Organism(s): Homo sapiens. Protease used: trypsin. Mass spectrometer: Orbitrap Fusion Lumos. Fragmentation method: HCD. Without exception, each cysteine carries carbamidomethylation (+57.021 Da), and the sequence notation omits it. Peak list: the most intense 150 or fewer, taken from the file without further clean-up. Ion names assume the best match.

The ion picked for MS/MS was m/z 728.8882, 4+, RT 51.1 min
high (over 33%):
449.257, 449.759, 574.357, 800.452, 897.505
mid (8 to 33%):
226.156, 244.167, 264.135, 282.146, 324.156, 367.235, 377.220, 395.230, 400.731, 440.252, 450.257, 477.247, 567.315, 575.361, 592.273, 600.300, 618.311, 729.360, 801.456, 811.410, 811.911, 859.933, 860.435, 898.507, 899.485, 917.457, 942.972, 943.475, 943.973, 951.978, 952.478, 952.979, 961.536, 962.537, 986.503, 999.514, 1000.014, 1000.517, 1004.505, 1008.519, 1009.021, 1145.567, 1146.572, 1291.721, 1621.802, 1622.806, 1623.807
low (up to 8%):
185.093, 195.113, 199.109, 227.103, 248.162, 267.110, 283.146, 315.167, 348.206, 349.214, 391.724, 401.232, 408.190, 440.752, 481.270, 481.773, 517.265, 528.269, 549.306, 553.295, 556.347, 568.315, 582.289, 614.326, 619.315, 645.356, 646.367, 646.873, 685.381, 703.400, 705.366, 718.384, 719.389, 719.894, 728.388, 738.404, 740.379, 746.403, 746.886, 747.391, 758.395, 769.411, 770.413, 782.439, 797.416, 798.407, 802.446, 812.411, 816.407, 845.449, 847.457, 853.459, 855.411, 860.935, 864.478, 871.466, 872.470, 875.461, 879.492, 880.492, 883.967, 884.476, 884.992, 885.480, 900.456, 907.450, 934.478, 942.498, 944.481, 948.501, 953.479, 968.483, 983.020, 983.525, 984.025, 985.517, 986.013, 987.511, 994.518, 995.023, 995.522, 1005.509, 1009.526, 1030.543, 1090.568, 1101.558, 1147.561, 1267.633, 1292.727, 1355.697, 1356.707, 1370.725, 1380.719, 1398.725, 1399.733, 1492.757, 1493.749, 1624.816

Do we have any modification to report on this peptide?
No.

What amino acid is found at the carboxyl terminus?
K (lysine).

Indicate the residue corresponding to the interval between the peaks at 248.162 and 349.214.
The two peaks differ by 101.052; this matches threonine (T), residue mass 101.048.

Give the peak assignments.
PS internal 185.093
PP internal 195.113
TP internal 199.109
PK internal 226.156
EP internal 227.103
y2 248.162
PPS-H2O internal 264.135
HE internal 267.110
PPS internal 282.146
b3 315.167
EPP internal 324.156
PIH internal 348.206
y3 349.214
y7-H2O++ 391.724
PPSL internal 395.230
y7++ 400.731
y7++ 13C 401.232
y8-H2O++ 440.252
y8-H2O++ 13C 440.752
y8++ 449.257
y8++ 13C 449.759
y8++ 13C2 450.257
PIHE internal 477.247
b5 517.265
PTTID internal 528.269
y10++ 549.306
PEPKT internal 553.295
y5-H2O 556.347
y5 574.357
y5 13C 575.361
b6-H2O 600.300
b6 618.311
b6 13C 619.315
y12++ 646.367
y12++ 13C 646.873
y6-H2O 685.381
y6 703.400
b14++ 746.886
b14++ 13C 747.391
y7-H2O 782.439
b8-H2O 798.407
y7 800.452
y7 13C 801.456
b15++ 811.410
b15++ 13C 811.911
b15++ 13C2 812.411
b8 816.407
b16++ 859.933
b16++ 13C 860.435
b16++ 13C2 860.935
y8-H2O 879.492
y8-H2O 13C 880.492
y16++ 884.476
y8 897.505
y8 13C 898.507
b9 917.457
b18-H2O++ 942.972
b18-H2O++ 13C 943.475
b18-H2O++ 13C2 943.973
b18-H2O++ 13C3 944.481
b18++ 951.978
b18++ 13C 952.478
b18++ 13C2 952.979
b18++ 13C3 953.479
b19-H2O++ 999.514
b19-H2O++ 13C 1000.014
b19-H2O++ 13C2 1000.517
b19++ 1008.519
b19++ 13C 1009.021
b19++ 13C2 1009.526
b10 1030.543
b11 1145.567
b11 13C 1146.572
y12 1291.721
y12 13C 1292.727
b13 1355.697
b13 13C 1356.707
b14 1492.757
b14 13C 1493.749
b15 1621.802
b15 13C 1622.806
b15 13C2 1623.807
b15 13C3 1624.816

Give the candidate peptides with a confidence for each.
KADTTTPTTIDPIHEPPSLPPEPKTTK
Probability correct: 99%

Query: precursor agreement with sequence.
The calculated m/z is 728.8867, so the error is +2.0 ppm.